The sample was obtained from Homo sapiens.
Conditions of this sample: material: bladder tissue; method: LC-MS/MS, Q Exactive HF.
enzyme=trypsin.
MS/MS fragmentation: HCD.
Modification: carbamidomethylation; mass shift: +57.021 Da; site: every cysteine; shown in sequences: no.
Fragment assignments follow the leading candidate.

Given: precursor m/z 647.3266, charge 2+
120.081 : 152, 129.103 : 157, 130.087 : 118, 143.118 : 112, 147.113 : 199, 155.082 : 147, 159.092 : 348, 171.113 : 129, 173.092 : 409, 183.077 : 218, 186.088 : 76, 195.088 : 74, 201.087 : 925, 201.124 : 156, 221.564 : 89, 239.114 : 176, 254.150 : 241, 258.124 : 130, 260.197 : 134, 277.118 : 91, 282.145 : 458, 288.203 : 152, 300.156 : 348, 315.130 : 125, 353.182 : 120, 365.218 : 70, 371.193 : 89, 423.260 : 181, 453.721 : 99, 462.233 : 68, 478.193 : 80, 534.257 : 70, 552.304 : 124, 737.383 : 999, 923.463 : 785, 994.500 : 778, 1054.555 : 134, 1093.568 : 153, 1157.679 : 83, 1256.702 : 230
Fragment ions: 129.103 -> y1-H2O, 130.087 -> y1-NH3, 143.118 -> internal AV-CO, 147.113 -> y1, 159.092 -> Imm-W, 171.113 -> internal AV, 173.092 -> a2, 183.077 -> b2-H2O, 186.088 -> internal GQ, 201.087 -> b2, 258.124 -> internal AW, 260.197 -> y2, 282.145 -> b3-H2O, 300.156 -> b3, 315.130 -> internal GQE, 353.182 -> b4-H2O, 371.193 -> b4, 423.260 -> y3, 453.721 -> y7-NH3 2+, 462.233 -> y7 2+, 478.193 -> internal GQEY, 534.257 -> internal QEYL, 552.304 -> y4, 737.383 -> y6, 923.463 -> y7, 994.500 -> y8, 1093.568 -> y9
Likeliest peptide: EAVAWGQEYLK, near certain
Mods: none; Theoretical neutral mass: 1292.6401 Da; Mass error: -1.1 ppm; Matched intensity: 81%; Bonds covered: 8 of 10; Source protein: Villin-like protein (VILL, O15195); Species: Homo sapiens; Precursor neutral mass: 1292.639 Da; Residues the ladder does not order: E1-A2, G6-Q7